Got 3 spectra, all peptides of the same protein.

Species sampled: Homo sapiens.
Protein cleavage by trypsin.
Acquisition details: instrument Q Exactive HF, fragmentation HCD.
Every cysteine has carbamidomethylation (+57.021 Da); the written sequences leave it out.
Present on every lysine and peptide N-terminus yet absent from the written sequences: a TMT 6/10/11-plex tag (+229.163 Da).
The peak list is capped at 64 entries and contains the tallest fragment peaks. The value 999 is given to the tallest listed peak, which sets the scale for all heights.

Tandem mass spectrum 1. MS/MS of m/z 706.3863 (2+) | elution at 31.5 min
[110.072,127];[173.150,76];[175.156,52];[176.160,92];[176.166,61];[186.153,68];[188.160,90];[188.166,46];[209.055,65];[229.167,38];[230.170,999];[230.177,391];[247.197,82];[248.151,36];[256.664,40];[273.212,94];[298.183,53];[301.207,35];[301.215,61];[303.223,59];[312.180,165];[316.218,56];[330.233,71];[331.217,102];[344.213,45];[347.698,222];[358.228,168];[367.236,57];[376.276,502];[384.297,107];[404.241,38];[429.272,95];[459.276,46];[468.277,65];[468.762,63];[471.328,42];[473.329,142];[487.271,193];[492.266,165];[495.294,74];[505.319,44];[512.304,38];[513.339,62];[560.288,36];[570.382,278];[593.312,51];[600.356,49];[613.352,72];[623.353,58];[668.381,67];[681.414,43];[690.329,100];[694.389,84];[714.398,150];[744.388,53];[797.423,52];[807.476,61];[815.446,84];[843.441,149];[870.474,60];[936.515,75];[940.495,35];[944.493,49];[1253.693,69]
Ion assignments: 376.276 = y1 +K | 505.319 = y2 +E | 668.381 = y3 +Y | 797.423 = y4 +E | 944.493 = y5 +F | 331.217 = b1 +T | 468.277 = b2 +H | 744.388 = b4 +FE | 303.223 = a1 | 110.072 = imm(H) | 230.170 = tag ion
Candidate: THFEYEK 0.99

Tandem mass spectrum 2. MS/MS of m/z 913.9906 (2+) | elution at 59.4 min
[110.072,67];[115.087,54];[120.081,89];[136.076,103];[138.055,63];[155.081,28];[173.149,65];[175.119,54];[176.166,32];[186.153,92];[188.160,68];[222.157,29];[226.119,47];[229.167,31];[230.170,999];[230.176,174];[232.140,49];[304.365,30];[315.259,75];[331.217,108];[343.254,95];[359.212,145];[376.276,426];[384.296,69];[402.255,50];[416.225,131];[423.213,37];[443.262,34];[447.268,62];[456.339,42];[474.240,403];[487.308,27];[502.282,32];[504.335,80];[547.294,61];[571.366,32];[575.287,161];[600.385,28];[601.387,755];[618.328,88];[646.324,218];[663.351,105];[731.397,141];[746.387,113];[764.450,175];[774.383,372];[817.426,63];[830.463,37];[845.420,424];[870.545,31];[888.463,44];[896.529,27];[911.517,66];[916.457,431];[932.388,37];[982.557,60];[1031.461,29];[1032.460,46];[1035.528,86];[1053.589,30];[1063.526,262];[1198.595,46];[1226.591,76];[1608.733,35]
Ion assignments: 376.276 = y1 +K | 504.335 = y2 +Q | 601.387 = y3 +P | 764.450 = y4 +Y | 911.517 = y5 +F | 982.557 = y6 +A | 1053.589 = y7 +A | 359.212 = b1 +E | 474.240 = b2 +D | 575.287 = b3 +T | 646.324 = b4 +A | 774.383 = b5 +Q | 845.420 = b6 +A | 916.457 = b7 +A | 1063.526 = b8 +F | 1226.591 = b9 +Y | 487.308 = y2-NH3 | 618.328 = y9-NH3++ | 331.217 = a1 | 547.294 = a3 | 746.387 = a5 | 817.426 = a6 | 888.463 = a7 | 1035.528 = a8 | 1198.595 = a9 | 226.119 = int PQ | 120.081 = imm(F) | 136.076 = imm(Y) | 230.170 = tag ion
Candidate: EDTAQAAFYPQK 0.99

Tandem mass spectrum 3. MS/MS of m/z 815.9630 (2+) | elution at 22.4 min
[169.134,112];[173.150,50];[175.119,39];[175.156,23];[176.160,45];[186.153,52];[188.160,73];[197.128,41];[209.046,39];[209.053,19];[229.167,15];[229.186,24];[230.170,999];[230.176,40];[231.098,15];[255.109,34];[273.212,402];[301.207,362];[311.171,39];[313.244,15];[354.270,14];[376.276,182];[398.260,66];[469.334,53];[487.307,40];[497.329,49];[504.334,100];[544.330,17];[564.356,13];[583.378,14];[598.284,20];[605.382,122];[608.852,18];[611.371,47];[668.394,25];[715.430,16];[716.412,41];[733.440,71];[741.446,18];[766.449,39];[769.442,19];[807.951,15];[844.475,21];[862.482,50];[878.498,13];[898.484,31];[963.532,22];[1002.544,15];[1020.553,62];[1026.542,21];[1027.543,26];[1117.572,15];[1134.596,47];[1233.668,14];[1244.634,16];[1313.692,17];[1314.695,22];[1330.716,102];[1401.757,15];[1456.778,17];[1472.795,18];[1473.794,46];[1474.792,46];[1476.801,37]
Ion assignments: 376.276 = y1 +K | 504.334 = y2 +Q | 605.382 = y3 +T | 733.440 = y4 +Q | 862.482 = y5 +E | 963.532 = y6 +T | 1020.553 = y7 +G | 1134.596 = y8 +N | 1233.668 = y9 +V | 1330.716 = y10 +P | 301.207 = b1 +A | 398.260 = b2 +P | 497.329 = b3 +V | 611.371 = b4 +N | 668.394 = b5 +G | 769.442 = b6 +T | 898.484 = b7 +E | 1026.542 = b8 +Q | 487.307 = y2-NH3 | 715.430 = y4-H2O | 716.412 = y4-NH3 | 844.475 = y5-H2O | 1002.544 = y7-H2O | 1117.572 = y8-NH3 | 1313.692 = y10-NH3 | 273.212 = a1 | 469.334 = a3 | 583.378 = a4 | 741.446 = a6 | 169.134 = int PV-CO | 197.128 = int PV | 231.098 = int TE | 311.171 = int PVN | 598.284 = int PVNGTE | 230.170 = tag ion | 1027.543 = b8 13C | 1314.695 = y10-NH3 13C
Candidate: APVNGTEQTQK 0.99

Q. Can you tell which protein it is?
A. Tight junction protein 1 (TJP1, Q07157).